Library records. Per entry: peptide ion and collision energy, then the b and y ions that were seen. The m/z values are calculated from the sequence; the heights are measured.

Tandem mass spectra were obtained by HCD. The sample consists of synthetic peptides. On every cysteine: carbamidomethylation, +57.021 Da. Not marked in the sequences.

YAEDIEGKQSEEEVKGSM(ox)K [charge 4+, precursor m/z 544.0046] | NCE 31
(147.113;108) y1
(235.108;594) b2
(283.652;54) y5++
(294.148;27) y2
(333.186;135) y6++
(364.150;54) b3
(381.180;27) y3
(397.707;54) y7++
(438.202;270) y4
(462.229;162) y8++
(479.177;81) b4
(484.905;162) y13+++
(517.743;27) b9++
(526.750;27) y9++
(527.919;108) y14+++
(565.614;270) y15+++
(566.297;324) y5
(570.266;162) y10++
(598.279;54) b16+++
(603.956;378) y16+++
(625.780;135) b11++
(634.295;135) y11++
(646.970;918) y17+++
(665.365;81) y6
(670.649;999) y18+++
(698.343;54) y12++
(726.854;405) y13++
(791.375;432) y14++
(794.408;81) y7
(847.917;108) y15++
(896.915;81) b16++
(905.430;270) y16++
(906.420;135) b8
(923.450;81) y8
(1139.525;54) y10

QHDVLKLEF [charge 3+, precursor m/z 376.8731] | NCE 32
(166.086;999) y1
(266.125;116) b2
(381.152;463) b3
(480.220;232) b4
(536.308;217) y4
(593.304;188) b5

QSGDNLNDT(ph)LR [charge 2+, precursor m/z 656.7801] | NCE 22
(175.119;340) y1
(216.098;210) b2
(273.119;50) b3
(288.203;260) y2
(388.146;80) b4
(463.211;50) y7++
(469.217;120) y3
(549.235;50) y9++
(584.244;320) y4
(698.287;999) y5
(811.371;330) y6
(925.414;230) y7
(1040.441;100) y8
(1097.462;290) y9
(1184.494;120) y10

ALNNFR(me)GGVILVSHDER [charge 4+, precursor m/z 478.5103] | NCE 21
(185.128;90) b2
(304.162;30) y2
(322.143;10) y5++
(428.220;20) y7++
(451.253;10) y12+++
(484.762;20) y8++
(500.276;30) y13+++
(538.290;80) y14+++
(576.304;999) y15+++
(591.317;20) y11++
(613.999;80) y16+++
(643.279;30) y5
(742.348;20) y6

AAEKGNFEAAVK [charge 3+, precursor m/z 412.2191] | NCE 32
(143.081;599) b2
(147.113;939) y1
(194.631;20) y4++
(246.181;619) y2
(272.124;210) b3
(317.218;400) y3
(332.687;40) y6++
(388.255;999) y4
(400.219;40) b4
(424.201;40) b8++
(457.241;90) b5
(482.267;450) y9++
(517.298;420) y5
(546.788;70) y10++
(571.283;350) b6
(582.306;150) y11++
(664.366;210) y6
(718.352;310) b7
(778.409;110) y7
(835.431;749) y8
(847.394;120) b8
(918.432;60) b9
(963.526;130) y9

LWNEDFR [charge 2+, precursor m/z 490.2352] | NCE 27
(175.119;50) y1
(300.171;200) b2
(322.187;240) y2
(414.214;20) b3
(433.693;40) y6++
(437.214;40) y3
(566.257;90) y4
(680.300;999) y5
(866.379;270) y6

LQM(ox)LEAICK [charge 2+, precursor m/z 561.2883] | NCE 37
(147.113;180) y1
(242.150;390) b2
(307.143;999) y2
(389.185;80) b3
(420.228;260) y3
(491.265;340) y4
(620.307;250) y5
(631.312;20) b5
(702.349;30) b6
(733.391;270) y6
(880.427;190) y7

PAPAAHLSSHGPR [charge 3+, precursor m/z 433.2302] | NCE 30
(169.097;430) b2
(175.119;30) y1
(233.630;30) y4++
(272.172;30) y2
(273.145;90) b6++
(277.146;10) y5++
(320.662;30) y6++
(329.193;120) y3
(329.687;20) b7++
(337.187;10) b4
(377.204;460) y7++
(408.224;50) b5
(445.733;320) y8++
(466.252;70) y4
(481.252;250) y9++
(516.770;230) y10++
(545.283;40) b6
(553.284;120) y5
(562.286;10) b12++
(565.297;999) y11++
(600.815;260) y12++
(640.316;529) y6
(753.400;410) y7
(890.459;160) y8
(961.496;70) y9
(1032.533;50) y10

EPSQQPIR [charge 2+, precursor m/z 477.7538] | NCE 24
(175.119;200) y1
(227.103;10) b2
(288.203;30) y2
(321.190;30) y5++
(364.706;90) y6++
(385.256;999) y3
(413.233;70) y7++
(513.314;340) y4
(641.373;30) y5
(728.405;130) y6

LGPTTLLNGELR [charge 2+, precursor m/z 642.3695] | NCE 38
(171.113;270) b2
(175.119;220) y1
(268.166;30) b3
(288.203;360) y2
(351.201;70) y6++
(369.213;20) b4
(470.261;30) b5
(474.267;210) y4
(557.317;50) y10++
(588.310;599) y5
(701.394;999) y6
(814.478;679) y7
(915.526;829) y8
(1016.573;480) y9
(1113.626;80) y10
(1170.648;130) y11